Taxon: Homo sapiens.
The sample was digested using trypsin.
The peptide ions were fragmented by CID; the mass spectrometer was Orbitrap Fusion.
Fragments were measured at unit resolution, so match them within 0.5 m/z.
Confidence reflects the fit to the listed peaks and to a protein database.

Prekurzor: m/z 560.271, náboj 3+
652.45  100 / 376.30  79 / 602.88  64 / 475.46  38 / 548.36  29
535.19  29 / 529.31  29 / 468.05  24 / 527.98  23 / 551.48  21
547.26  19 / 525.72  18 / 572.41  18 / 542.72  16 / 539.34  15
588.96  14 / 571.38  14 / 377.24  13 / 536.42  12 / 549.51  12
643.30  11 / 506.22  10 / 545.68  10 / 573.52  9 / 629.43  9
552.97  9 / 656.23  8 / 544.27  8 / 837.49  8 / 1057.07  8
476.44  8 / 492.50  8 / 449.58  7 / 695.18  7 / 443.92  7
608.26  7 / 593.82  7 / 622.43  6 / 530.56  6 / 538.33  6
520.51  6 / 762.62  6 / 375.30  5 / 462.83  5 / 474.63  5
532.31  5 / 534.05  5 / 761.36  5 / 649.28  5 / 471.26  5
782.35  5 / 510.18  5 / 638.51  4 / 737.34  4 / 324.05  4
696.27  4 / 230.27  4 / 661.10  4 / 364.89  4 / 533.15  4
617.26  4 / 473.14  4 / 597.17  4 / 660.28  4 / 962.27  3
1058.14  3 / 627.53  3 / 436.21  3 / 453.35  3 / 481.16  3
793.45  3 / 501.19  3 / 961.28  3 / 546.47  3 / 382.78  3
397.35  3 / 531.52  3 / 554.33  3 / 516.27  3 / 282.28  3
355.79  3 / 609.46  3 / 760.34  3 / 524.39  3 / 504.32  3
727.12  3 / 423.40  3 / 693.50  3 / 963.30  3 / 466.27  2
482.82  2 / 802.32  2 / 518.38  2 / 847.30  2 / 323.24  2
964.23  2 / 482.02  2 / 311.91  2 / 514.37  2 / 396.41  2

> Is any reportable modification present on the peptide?
Yes. On the peptide: a TMT 6/10/11-plex tag on the N-terminus, oxidation on M1, carbamidomethylation on C2, carbamidomethylation on C6 and a TMT 6/10/11-plex tag on K10.

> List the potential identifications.
(tmt)-M(ox)C(cam)ASSC(cam)DFVK(tmt), 0.99

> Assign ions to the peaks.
[(376.30, "y1"), (475.46, "y2"), (476.44, "y2 iso1"), (529.31, "b7++"), (602.88, "b8++"), (608.26, "b3"), (622.43, "y3"), (652.45, "b9++"), (782.35, "b5")]

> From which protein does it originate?
Lymphocyte antigen 6H (LY6H, O94772), residues 72 to 81.

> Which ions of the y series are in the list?
y1, y2 and y3.

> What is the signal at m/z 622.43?
Ion y3 is the peak at m/z 622.43: the last 3 residues (FVK), charge 1+.

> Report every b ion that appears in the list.
b3, b5, b7, b8 and b9.